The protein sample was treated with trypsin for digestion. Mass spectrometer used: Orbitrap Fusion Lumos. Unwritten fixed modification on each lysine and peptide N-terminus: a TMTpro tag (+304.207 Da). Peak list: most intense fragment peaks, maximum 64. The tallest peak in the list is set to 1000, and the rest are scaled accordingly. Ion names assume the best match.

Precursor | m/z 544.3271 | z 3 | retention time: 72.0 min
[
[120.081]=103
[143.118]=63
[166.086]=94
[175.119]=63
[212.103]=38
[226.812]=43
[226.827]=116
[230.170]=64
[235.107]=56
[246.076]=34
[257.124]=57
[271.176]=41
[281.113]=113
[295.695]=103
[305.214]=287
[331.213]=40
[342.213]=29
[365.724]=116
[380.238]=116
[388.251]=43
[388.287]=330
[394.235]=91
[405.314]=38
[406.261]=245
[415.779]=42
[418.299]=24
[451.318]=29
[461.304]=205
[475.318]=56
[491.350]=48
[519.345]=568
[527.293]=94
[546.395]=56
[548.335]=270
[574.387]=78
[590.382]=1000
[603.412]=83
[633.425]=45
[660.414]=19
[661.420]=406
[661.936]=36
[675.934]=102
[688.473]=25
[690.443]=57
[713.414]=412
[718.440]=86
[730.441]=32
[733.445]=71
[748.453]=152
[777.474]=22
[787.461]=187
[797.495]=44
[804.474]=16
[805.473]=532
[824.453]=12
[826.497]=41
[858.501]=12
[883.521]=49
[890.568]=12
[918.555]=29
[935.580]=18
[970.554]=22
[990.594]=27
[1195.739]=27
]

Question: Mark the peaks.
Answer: 166.086 -> y1, 281.113 -> y2, 713.414 -> y3, 826.497 -> y4, 883.521 -> y5, 970.554 -> y6, 406.261 -> b1, 519.345 -> b2, 590.382 -> b3, 661.420 -> b4, 748.453 -> b5, 805.473 -> b6, 918.555 -> b7, 675.934 -> b8++, 733.445 -> b9++, 730.441 -> b5-H2O, 787.461 -> b6-H2O, 491.350 -> a2, 633.425 -> a4, 777.474 -> a6, 546.395 -> internal IK, 548.335 -> internal KD, 603.412 -> internal GIK, 690.443 -> internal SGIK, 718.440 -> internal GIKD, 120.081 -> F immonium, 305.214 -> intact tag

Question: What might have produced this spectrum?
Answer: TLAASGIKDF
Reliability: 0.99